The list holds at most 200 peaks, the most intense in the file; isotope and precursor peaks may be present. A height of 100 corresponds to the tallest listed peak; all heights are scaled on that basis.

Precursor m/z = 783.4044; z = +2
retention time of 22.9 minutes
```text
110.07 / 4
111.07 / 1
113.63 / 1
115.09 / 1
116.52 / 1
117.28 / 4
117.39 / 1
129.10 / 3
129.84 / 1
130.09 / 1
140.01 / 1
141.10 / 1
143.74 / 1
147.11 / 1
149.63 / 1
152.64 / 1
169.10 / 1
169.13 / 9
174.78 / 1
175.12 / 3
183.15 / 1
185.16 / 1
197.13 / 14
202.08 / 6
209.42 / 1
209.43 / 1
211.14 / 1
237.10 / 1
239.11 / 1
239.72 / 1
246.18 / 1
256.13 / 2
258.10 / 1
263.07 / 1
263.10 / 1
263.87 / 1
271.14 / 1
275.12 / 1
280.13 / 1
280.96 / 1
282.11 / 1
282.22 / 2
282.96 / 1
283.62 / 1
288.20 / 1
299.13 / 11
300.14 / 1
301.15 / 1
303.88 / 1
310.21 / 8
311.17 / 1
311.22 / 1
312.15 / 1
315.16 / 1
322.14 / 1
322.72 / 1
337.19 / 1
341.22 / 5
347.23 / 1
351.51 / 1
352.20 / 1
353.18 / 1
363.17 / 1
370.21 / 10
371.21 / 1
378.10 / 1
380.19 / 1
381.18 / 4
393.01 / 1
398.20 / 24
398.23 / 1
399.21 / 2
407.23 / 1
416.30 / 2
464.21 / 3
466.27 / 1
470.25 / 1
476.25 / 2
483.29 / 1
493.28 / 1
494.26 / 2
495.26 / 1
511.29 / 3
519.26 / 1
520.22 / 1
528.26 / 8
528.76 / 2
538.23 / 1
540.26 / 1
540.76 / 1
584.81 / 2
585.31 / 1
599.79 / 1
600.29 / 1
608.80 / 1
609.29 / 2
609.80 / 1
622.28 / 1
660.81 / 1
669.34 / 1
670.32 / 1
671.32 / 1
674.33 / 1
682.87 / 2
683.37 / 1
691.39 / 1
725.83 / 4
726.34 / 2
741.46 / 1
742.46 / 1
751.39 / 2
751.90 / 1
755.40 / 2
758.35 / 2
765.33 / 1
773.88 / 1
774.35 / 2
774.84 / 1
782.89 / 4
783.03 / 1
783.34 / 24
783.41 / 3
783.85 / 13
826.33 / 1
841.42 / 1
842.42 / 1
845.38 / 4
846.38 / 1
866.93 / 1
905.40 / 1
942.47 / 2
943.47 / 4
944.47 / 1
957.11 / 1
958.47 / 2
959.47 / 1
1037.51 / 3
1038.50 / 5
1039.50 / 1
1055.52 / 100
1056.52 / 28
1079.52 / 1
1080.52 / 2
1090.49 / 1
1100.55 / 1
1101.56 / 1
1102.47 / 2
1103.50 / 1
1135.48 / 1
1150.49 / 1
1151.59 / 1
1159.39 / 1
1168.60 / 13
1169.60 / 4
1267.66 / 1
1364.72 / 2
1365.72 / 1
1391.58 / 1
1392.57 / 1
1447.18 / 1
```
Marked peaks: 175.12 y(1), 470.25 y(4), 671.32 y(6), 758.35 y(7), 845.38 y(8), 958.47 y(9), 1055.52 y(10), 528.26 y(10)²⁺, 1168.60 y(11), 584.81 y(11)²⁺, 1267.66 y(12), 1364.72 y(13), 682.87 y(13)²⁺, 202.08 b(2), 299.13 b(3), 398.20 b(4), 511.29 b(5), 1037.51 y(10)-H2O, 1038.50 y(10)-NH3, 519.26 y(10)-H2O²⁺, 282.11 b(3)-NH3, 380.19 b(4)-H2O, 381.18 b(4)-NH3, 493.28 b(5)-H2O, 494.26 b(5)-NH3, 1079.52 b(11)-NH3, 608.80 b(12)-NH3²⁺, 271.14 a(3), 370.21 a(4), 483.29 a(5), 169.13 internal PV-CO, 183.15 internal IP-CO, 197.13 internal PV, 211.14 internal IP, 310.21 internal PVI, 311.17 internal NPV, 110.07 imm. H, 111.07 imm. H M+1, 300.14 b(3) M+1, 311.22 internal PVI M+1, 371.21 a(4) M+1, 399.21 b(4) M+1, 495.26 b(5)-NH3 M+1, 528.76 y(10)²⁺ M+1, 585.31 y(11)²⁺ M+1, 683.37 y(13)²⁺ M+1, 846.38 y(8) M+1, 959.47 y(9) M+1, 1039.50 y(10)-NH3 M+1, 1056.52 y(10) M+1, 1169.60 y(11) M+1, 1365.72 y(13) M+1
Best candidate: SNPVIPISSSNHSAR
Estimated confidence: confident, 99%
Elemental formula: C65H108N22O23
Calculated mass: 1564.7958 Da
Mass error: -1.0 ppm
Bonds covered: 10 of 14
Protein match: CCR4-NOT transcription complex subunit 4 (CNOT4, O95628)
Species: Homo sapiens
Residues whose order the peaks leave open: S1-N2, S10-N11, H12-A14

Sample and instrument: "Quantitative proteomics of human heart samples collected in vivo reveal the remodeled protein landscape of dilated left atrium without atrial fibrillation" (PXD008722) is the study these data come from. The sample originates from Homo sapiens. Recorded for this sample: material: right atrium biopsy; clinical group: mitral valve regurgitation; fraction: 2. Peptides were generated by digestion with trypsin. The instrument was Q Exactive, and the fragmentation method was HCD.